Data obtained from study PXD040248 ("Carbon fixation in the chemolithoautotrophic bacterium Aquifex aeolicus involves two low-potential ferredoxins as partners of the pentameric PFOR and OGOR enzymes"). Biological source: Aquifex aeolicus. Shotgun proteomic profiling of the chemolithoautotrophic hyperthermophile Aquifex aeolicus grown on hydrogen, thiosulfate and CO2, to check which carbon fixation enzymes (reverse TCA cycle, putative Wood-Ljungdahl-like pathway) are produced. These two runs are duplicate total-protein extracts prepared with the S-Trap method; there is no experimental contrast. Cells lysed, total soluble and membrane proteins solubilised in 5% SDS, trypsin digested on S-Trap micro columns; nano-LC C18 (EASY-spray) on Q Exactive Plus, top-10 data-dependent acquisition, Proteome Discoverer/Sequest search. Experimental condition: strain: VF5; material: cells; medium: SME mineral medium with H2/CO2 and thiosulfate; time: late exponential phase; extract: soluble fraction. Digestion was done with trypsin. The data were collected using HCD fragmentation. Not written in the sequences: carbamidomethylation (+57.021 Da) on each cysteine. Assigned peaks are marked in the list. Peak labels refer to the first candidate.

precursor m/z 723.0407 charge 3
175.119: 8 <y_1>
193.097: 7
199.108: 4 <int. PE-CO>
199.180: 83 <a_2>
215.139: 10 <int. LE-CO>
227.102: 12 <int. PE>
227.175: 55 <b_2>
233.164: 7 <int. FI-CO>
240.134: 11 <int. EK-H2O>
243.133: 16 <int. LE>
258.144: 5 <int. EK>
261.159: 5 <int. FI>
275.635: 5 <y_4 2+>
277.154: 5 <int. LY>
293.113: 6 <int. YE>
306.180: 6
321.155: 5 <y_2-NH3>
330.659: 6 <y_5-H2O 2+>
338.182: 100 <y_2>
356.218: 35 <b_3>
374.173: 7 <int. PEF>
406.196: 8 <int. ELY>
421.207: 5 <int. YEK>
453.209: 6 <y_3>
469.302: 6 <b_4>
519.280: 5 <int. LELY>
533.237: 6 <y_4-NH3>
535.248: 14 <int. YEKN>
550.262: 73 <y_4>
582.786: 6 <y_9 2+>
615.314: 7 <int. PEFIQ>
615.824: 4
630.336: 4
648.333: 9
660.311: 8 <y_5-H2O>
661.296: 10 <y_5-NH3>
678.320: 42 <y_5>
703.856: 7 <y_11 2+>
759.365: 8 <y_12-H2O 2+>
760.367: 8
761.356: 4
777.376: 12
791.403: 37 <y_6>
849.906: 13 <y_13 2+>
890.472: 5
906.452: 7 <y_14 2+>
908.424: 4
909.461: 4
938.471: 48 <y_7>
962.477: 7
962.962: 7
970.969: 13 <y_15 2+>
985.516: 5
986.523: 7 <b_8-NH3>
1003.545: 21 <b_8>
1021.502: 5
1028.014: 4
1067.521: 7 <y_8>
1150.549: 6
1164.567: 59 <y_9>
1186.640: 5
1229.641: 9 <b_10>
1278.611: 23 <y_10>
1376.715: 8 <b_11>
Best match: LLELYEKNPEFIQPDYR
Conf.: 0.99
Lower-ranked matches: none found
Elemental formula: C101H151N23O30
Calculated mass: 2166.0997 Da
Precursor error: +0.3 ppm
Share of listed intensity explained: 89%
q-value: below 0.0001
Taxon: Aquifex aeolicus
Neutral mass: 2166.100 Da